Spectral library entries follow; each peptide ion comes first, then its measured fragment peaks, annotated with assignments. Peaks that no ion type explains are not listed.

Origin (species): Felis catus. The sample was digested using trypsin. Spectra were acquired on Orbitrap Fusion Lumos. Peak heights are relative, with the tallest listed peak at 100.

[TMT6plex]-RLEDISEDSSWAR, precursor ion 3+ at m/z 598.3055
159.091 = 20.3 (Imm-W)
175.118 = 18.9 (y1)
314.702 = 13.0 (b3^2)
372.215 = 100.0 (b4^2)
428.758 = 6.3 (b5^2)
432.235 = 4.6 (y3)
472.274 = 7.5 (b6^2)
482.328 = 5.9 (b2-NH3)
519.267 = 5.3 (y4)
536.794 = 10.4 (b7^2)
592.301 = 18.0 (p-H2O^3)
594.307 = 30.9 (b8^2)
606.298 = 30.8 (y5)
628.819 = 6.7 (b9-H2O^2)
637.823 = 11.9 (b9^2)
672.333 = 9.3 (b10-H2O^2)
681.339 = 15.0 (b10^2)
721.325 = 22.8 (y6)
726.397 = 27.5 (b4-NH3)
743.422 = 9.8 (b4)
850.367 = 13.7 (y7)
937.399 = 23.7 (y8)
1050.483 = 27.2 (y9)
1165.507 = 5.0 (y10)
Chance of being right: 99%

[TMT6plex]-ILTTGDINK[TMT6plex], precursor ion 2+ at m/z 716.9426
230.169 = 100.0 (intact tag)
315.258 = 16.2 (a1)
343.253 = 31.7 (b1)
376.275 = 57.0 (y1)
456.338 = 11.2 (b2)
490.317 = 20.6 (y2)
603.402 = 21.3 (y3)
708.428 = 8.0 (p-NH3^2)
775.446 = 7.5 (y5)
830.477 = 22.2 (b6)
876.496 = 10.2 (y6)
977.542 = 24.1 (y7)
1090.625 = 27.1 (y8)
Chance of being right: 99%